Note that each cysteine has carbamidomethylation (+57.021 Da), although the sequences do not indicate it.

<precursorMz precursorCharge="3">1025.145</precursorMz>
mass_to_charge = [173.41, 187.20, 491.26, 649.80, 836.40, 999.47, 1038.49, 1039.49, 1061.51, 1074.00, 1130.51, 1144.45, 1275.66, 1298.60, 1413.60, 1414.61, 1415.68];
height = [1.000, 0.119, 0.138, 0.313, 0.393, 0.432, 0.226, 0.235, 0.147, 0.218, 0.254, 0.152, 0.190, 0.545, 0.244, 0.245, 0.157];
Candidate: DLISSVDALM(ox)LTGGGDVDPAMYGETVSSEK
Confidence: about even, 60%
Close rivals: anything else, about even, 40%
Measured neutral mass: 3072.413 Da
Annotation:
836.40: y8
999.47: y9 +Y
1130.51: y10 +M
1298.60: y12 +PA
649.80: y12^2+
1413.60: y13 +D
1061.51: b10
1275.66: b12 +LT
1414.61: y13 isotope

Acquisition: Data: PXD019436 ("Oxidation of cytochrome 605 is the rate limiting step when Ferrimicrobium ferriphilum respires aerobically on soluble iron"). The material is from Ferrimicrobium acidiphilum DSM 19497. Recorded for this sample: strain: DSM 19497; material: cells. Proteins were proteolysed with trypsin. Spectra from Orbitrap Fusion, fragmentation method HCD.